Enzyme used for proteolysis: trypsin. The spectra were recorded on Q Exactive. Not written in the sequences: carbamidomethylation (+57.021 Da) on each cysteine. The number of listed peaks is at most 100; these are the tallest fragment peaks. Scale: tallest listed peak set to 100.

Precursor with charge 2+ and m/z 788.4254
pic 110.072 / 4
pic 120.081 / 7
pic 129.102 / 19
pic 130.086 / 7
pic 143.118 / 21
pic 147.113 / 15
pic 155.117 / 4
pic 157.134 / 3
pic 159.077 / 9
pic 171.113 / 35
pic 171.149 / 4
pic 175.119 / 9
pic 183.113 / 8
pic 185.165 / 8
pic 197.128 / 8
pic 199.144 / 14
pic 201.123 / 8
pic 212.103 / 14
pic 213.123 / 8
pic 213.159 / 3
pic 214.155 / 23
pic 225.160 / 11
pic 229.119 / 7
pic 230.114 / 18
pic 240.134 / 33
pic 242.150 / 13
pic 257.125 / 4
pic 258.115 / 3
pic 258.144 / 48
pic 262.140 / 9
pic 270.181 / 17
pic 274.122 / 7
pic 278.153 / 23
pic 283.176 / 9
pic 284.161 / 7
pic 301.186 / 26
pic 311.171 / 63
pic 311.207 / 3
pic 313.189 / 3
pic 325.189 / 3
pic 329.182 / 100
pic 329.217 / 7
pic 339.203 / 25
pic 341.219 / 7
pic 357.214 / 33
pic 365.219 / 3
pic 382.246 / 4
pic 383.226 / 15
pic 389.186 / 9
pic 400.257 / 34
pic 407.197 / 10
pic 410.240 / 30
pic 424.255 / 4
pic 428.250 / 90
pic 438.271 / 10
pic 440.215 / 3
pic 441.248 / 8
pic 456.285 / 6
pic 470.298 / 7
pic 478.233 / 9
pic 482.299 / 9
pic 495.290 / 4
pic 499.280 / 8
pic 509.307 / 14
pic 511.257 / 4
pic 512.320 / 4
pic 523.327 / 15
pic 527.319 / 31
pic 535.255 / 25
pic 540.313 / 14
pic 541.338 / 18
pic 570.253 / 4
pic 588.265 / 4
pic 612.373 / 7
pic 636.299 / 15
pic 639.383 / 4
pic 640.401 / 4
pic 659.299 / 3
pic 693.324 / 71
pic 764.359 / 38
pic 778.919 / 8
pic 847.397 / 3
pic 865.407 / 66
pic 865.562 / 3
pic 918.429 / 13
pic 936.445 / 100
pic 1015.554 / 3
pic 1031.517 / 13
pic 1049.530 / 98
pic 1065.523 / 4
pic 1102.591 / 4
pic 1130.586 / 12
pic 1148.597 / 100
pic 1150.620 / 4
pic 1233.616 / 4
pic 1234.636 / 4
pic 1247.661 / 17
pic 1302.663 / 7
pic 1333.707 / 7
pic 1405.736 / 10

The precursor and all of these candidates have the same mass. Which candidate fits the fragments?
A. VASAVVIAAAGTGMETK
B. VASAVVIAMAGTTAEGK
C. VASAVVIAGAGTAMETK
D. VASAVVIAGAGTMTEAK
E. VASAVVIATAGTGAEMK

VASAVVIATAGTGAEMK, labeled E.

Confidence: very strong, 99%
Fragment assignments: y1-H2O+ = 129.10; y1-NH3+ = 130.09; a2+ = 143.12; y1+ = 147.11; int AS = 159.08; b2+ = 171.11; int VV-CO = 171.15; int VI-CO = 185.17; int VV = 199.14; int ASA-H2O = 212.10; int VI = 213.16; int ASA = 230.11; b3-H2O+ = 240.13; b3+ = 258.14; int AVV = 270.18; y2+ = 278.15; a4+ = 301.19; b4-H2O+ = 311.17; b4+ = 329.18; int SAVV = 357.21; y3-H2O+ = 389.19; a5+ = 400.26; y3+ = 407.20; b5-H2O+ = 410.24; b5+ = 428.25; y4+ = 478.23; b6-H2O+ = 509.31; b6+ = 527.32; y5+ = 535.26; y6+ = 636.30; b7+ = 640.40; y7+ = 693.32; y8+ = 764.36; y9-H2O+ = 847.40; y9+ = 865.41; y10-H2O+ = 918.43; y10+ = 936.45; y11-H2O+ = 1031.52; y11+ = 1049.53; y12-H2O+ = 1130.59; y12+ = 1148.60; y13+ = 1247.66; y15+ = 1405.74